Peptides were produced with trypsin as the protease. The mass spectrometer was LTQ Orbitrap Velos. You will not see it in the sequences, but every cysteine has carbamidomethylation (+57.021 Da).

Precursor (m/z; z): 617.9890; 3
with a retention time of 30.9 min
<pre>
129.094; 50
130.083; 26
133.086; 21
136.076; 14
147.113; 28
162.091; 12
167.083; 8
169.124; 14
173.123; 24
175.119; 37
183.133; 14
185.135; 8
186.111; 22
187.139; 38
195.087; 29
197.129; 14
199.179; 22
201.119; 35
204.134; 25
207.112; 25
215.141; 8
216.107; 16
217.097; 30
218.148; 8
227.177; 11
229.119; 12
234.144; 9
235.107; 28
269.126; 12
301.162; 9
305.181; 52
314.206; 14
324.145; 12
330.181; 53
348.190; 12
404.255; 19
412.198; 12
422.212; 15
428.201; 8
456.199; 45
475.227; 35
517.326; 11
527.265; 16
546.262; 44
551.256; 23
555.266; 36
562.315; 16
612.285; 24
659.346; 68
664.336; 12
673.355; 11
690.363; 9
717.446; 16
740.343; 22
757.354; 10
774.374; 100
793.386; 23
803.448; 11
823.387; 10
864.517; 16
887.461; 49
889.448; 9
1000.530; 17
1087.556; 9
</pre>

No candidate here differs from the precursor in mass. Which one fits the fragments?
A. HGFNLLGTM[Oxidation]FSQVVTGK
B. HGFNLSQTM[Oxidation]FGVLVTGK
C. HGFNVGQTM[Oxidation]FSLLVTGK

HGFNVGQTM[Oxidation]FSLLVTGK, candidate C. Matched ions (b and y): 7 for A, 8 for B and 13 for C.

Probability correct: 99%
Annotation: 147.11 = y1, 195.09 = b2, 204.13 = y2, 305.18 = y3, 314.21 = internal-SLL, 324.15 = b3-H2O, 330.18 = internal-FSL-H2O, 348.19 = internal-FSL, 404.26 = y4, 412.20 = b8-H2O++, 428.20 = a4, 456.20 = b4, 517.33 = y5, 555.27 = b5, 612.29 = b6, 690.36 = y13-NH3++, 717.45 = y7, 740.34 = b7, 774.37 = b14++, 823.39 = b8-H2O, 864.52 = y8